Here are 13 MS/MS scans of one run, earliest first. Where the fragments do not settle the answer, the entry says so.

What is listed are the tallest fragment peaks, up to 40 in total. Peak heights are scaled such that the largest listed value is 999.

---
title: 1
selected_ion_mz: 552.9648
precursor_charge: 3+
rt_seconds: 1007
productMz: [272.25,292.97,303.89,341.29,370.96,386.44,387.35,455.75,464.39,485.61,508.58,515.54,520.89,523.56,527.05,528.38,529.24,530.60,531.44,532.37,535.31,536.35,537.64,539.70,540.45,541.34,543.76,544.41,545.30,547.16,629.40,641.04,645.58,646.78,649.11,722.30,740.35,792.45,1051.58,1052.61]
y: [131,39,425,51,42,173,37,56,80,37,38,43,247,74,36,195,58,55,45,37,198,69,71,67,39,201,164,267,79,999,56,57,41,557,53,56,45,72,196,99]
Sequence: unidentified

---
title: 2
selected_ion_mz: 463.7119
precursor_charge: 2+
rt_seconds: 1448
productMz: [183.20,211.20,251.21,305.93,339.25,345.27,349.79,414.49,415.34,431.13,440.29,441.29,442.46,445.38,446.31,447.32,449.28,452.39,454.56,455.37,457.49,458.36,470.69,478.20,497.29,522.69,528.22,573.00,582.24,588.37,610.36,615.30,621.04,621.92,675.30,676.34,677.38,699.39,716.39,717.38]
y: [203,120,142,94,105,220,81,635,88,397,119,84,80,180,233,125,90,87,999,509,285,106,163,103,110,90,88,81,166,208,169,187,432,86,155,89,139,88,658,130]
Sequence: unassigned

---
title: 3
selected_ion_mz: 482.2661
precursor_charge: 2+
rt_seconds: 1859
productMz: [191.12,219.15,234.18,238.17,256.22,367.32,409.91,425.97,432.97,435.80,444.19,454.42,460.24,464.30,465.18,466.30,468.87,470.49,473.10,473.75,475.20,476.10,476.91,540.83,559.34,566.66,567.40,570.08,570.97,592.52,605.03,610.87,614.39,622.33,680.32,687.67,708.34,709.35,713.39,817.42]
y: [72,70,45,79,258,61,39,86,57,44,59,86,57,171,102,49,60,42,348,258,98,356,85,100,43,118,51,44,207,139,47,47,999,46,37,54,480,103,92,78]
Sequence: unidentified

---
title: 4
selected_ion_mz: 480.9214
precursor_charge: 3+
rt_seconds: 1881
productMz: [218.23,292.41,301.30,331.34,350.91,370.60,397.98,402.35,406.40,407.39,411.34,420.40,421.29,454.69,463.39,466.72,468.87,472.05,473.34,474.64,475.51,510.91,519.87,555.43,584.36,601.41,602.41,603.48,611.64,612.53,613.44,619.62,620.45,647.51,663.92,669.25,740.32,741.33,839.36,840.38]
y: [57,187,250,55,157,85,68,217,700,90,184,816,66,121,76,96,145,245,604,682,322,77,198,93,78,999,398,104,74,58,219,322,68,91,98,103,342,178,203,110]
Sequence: none found

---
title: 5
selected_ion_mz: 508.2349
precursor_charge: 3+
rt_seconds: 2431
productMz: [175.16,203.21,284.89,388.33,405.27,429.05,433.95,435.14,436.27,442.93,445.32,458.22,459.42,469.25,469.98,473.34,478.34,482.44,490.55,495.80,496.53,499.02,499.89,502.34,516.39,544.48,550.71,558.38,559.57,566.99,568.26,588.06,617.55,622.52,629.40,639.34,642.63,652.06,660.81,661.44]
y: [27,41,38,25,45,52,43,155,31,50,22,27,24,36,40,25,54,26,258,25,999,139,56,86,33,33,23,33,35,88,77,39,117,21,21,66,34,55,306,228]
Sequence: DSSTGHLWAYTER [99%]
Intensity explained: 30%
Peak annotations:
ion	m/z
y3	405.27
y11-H2O^3+	435.14
b8^2+	442.93
b9^2+	478.34
precursor-H2O^3+	502.34
y9^2+	566.99
y4	568.26
y10^2+	617.55
y5	639.34
y11^2+	660.81

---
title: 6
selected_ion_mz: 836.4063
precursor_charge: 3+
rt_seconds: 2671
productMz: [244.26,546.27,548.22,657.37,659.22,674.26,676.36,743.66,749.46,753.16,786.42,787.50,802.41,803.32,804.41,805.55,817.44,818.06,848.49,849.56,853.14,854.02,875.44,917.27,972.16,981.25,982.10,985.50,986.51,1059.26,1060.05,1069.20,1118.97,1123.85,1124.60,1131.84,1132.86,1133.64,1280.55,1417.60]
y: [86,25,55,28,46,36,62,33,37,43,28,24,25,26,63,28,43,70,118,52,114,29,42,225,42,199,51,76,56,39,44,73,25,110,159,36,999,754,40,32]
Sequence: unknown

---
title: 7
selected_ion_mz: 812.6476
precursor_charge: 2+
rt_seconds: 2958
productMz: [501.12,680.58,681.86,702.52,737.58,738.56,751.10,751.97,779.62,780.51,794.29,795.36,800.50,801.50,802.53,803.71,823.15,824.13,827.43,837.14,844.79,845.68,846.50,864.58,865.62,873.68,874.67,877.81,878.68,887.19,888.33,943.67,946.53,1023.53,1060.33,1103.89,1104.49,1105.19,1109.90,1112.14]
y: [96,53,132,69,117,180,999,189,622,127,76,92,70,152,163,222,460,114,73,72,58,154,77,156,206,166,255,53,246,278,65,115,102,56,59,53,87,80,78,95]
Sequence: none found

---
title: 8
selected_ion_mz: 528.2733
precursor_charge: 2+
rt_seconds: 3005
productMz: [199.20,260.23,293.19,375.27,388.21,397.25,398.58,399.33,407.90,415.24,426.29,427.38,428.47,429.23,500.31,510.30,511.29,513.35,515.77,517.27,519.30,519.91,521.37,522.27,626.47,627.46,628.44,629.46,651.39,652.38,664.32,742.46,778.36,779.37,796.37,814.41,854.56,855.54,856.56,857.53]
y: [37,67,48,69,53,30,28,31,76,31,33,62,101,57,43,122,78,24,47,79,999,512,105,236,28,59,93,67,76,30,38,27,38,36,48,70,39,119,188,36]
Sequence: QLYEFDIK [95%]
Intensity explained: 44%
Peak annotations:
ion	m/z
y2	260.23
y3	375.27
b3-NH3	388.21
b4-NH3	517.27
precursor-H2O^2+	519.30
y4	522.27
y5	651.39
y5 isotope	652.38
b5-NH3	664.32
b6-H2O	778.36
y6	814.41

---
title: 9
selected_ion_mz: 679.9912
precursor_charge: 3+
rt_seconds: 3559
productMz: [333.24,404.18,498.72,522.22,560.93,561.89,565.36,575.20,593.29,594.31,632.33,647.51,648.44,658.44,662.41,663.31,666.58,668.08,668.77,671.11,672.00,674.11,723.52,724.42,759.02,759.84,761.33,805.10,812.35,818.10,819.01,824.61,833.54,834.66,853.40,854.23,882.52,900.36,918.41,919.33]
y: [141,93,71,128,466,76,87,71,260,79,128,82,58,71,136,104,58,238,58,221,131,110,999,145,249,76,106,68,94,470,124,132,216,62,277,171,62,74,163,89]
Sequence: no peptide assigned

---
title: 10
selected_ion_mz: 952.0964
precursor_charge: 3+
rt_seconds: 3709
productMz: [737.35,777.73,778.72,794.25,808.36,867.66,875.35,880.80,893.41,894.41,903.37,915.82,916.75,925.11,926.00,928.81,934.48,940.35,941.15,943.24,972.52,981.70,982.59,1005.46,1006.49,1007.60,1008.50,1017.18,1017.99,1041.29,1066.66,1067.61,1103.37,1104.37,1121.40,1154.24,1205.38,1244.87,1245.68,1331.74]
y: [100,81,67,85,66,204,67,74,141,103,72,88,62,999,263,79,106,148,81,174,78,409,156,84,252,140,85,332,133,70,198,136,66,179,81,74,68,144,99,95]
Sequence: unidentified

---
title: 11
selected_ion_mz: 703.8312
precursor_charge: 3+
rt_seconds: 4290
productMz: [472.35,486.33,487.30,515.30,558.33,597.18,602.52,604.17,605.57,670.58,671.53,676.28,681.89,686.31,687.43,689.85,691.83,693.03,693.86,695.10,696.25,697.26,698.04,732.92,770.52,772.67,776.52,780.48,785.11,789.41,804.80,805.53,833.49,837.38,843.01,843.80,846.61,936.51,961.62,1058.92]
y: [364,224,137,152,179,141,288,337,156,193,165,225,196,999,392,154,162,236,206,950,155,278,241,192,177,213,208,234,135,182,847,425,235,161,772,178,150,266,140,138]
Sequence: not identified

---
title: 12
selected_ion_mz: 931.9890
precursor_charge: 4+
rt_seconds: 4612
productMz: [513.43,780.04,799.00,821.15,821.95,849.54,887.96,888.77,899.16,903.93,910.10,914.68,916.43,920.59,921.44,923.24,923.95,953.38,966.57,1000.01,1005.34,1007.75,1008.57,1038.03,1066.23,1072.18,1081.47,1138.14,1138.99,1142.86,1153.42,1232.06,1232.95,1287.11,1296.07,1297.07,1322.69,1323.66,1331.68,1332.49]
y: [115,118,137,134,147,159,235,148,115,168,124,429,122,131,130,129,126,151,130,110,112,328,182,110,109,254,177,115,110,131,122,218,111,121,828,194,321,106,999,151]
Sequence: no peptide assigned

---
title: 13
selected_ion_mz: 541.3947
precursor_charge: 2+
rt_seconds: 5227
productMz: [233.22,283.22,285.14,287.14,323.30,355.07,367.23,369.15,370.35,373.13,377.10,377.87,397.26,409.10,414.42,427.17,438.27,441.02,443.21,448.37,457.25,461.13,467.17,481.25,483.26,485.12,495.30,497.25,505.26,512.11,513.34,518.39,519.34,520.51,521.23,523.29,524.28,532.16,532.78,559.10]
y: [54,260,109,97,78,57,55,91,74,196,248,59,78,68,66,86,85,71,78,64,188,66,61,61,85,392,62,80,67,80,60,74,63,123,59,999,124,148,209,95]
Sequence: not identified

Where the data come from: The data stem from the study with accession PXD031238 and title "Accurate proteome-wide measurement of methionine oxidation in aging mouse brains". This one is from Mus musculus. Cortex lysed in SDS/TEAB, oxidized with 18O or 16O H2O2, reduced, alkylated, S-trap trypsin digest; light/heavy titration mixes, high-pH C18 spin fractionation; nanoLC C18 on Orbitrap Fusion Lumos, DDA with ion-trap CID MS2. Sample details: strain: C57BL/6; material: brain cortex. The proteins underwent trypsin digestion. Acquisition details: instrument Orbitrap Fusion Lumos, fragmentation CID. Expect fragment mass errors of up to 0.5 m/z.